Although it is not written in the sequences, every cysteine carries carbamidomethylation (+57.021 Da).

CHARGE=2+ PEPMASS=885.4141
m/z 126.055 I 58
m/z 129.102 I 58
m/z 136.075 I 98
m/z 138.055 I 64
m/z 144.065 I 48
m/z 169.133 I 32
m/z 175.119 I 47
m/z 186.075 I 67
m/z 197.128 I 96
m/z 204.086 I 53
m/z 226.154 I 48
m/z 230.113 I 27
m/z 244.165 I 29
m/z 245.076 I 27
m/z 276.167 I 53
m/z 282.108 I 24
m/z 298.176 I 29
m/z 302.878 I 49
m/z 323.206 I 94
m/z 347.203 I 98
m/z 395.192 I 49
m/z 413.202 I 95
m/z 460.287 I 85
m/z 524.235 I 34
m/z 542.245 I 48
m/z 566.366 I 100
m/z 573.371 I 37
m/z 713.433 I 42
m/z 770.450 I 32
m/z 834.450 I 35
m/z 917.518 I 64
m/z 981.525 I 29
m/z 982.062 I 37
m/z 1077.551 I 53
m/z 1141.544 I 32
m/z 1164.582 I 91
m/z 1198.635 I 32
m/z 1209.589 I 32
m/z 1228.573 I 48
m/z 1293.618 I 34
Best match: (+26)-LGTDESCFNM(ox)ILATR
Conf.: 90%
Precursor error: +0.7 ppm; Matched intensity: 54%; Backbone bonds with an ion: 12 of 14; From protein: Annexin A7 (Anxa7, Q07076); Protein positions: 332-346; Protein's organism: Mus musculus; Measured neutral mass: 1768.814 Da; Residues the ladder does not order: L1-G2, N9-M10
Explained peaks: y1 (175.12); y2 (276.17); y3 (347.20); y4 (460.29); y5 (573.37); y7 (834.45); y8 (981.53); y9 (1141.54); y10 (1228.57); b2 (197.13); b3 (298.18); b4 (413.20); b5 (542.25); y7-64 (770.45); y8-64 (917.52); y9-64 (1077.55); y10-64 (1164.58); y11-64 (1293.62); b4-18 (395.19); b5-18 (524.24); a2 (169.13); int DE (245.08)

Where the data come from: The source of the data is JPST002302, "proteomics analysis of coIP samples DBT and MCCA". The sample was sourced from Mus musculus. Sample conditions: genotype: wild type; treatment: IgG control pull-down. Protease used: trypsin. Data were collected with HCD fragmentation on Q Exactive.